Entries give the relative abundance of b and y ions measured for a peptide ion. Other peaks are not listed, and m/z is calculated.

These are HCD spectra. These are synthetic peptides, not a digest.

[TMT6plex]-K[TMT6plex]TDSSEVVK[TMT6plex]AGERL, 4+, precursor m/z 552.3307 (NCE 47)
132.102,60(y_1)  288.203,240(y_2)  294.218,100(b_1++)  344.742,60(b_2++)  402.255,999(b_3++)  417.246,30(y_3)  445.771,170(b_4++)  451.785,30(y_6++)
474.267,120(y_4)  489.287,260(b_5++)  501.319,40(y_7++)  545.304,240(y_5)  550.853,50(y_8++)  553.808,909(b_6++)  554.673,150(b_9+++)  578.352,60(b_10+++)
587.428,40(b_1)  597.359,40(b_11+++)  603.343,290(b_7++)  615.374,80(y_9++)  640.373,110(b_12+++)  652.877,140(b_8++)  702.406,80(y_11++)  803.503,60(b_3)
810.444,40(y_13++)  831.506,30(b_9++)  902.562,40(y_6)  977.567,40(b_5)  1106.609,100(b_6)  1205.678,40(b_7)

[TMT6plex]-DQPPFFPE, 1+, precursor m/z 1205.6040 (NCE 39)
245.113,140(y_2)  345.197,999(b_1)  473.256,769(b_2)  570.308,320(b_3)  636.303,20(y_5)  667.361,50(b_4)  733.356,100(y_6)  814.430,100(b_5)
961.498,20(b_6)

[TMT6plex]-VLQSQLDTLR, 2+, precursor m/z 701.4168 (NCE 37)
175.119,579(y_1)  288.203,100(y_2)  329.239,609(b_1)  389.251,999(y_3)  442.323,350(b_2)  504.278,70(y_4)  570.381,370(b_3)  617.362,50(y_5)
657.413,170(b_4)  745.420,50(y_6)  785.472,330(b_5)  832.452,200(y_7)  898.556,110(b_6)  960.511,190(y_8)  1013.583,470(b_7)  1073.595,509(y_9)
1114.631,90(b_8)  1227.715,90(b_9)

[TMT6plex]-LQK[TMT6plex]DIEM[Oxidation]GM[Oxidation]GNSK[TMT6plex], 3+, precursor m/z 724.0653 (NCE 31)
343.254,100(b_1)  376.276,100(y_1)  463.308,100(y_2)  472.302,999(b_4++)  528.845,200(b_5++)  593.366,500(b_6++)  634.372,300(y_4)  666.883,200(b_7++)
838.429,100(y_6)

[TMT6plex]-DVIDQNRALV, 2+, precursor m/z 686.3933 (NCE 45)
118.086,20(y_1)  231.170,70(y_2)  345.197,999(b_1)  444.266,749(b_2)  458.309,40(y_4)  535.793,70(b_7++)  557.350,370(b_3)  572.352,30(y_5)
672.377,569(b_4)  700.410,270(y_6)  800.435,110(b_5)  815.437,50(y_7)  914.478,70(b_6)  928.521,110(y_8)  1027.589,80(y_9)

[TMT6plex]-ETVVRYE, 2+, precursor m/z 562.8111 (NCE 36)
148.060,111(y_1)  311.124,250(y_2)  359.213,222(b_1)  407.753,805(b_5++)  460.260,305(b_2)  467.225,83(y_3)  489.285,139(b_6++)  559.329,999(b_3)
566.293,55(y_4)  658.397,555(b_4)  665.362,139(y_5)  766.409,583(y_6)

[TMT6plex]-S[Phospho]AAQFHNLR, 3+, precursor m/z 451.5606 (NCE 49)
175.119,999(y_1)  270.156,240(y_4++)  288.203,330(y_2)  397.169,589(b_1)  402.246,749(y_3)  468.206,210(b_2)  533.239,10(b_7++)  539.243,110(b_3)
539.305,350(y_4)  667.301,40(b_4)  686.373,120(y_5)  814.432,20(y_6)  885.469,10(y_7)

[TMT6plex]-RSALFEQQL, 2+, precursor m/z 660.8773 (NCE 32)
132.102,40(y_1)  260.160,120(y_2)  329.216,10(b_4++)  386.271,50(b_1)  388.219,30(y_3)  402.750,80(b_5++)  467.271,400(b_6++)  473.303,20(b_2)
531.301,669(b_7++)  544.340,30(b_3)  595.330,999(b_8++)  657.424,80(b_4)  664.330,20(y_5)  804.493,90(b_5)  933.536,250(b_6)  1061.594,270(b_7)
1189.653,30(b_8)

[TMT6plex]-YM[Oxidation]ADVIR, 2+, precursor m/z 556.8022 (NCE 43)
175.119,999(y_1)  288.203,85(y_2)  387.271,839(y_3)  393.234,234(b_1)  502.298,42(y_4)  540.269,53(b_2)  573.336,96(y_5)  611.306,21(b_3)
726.333,138(b_4)  825.401,32(b_5)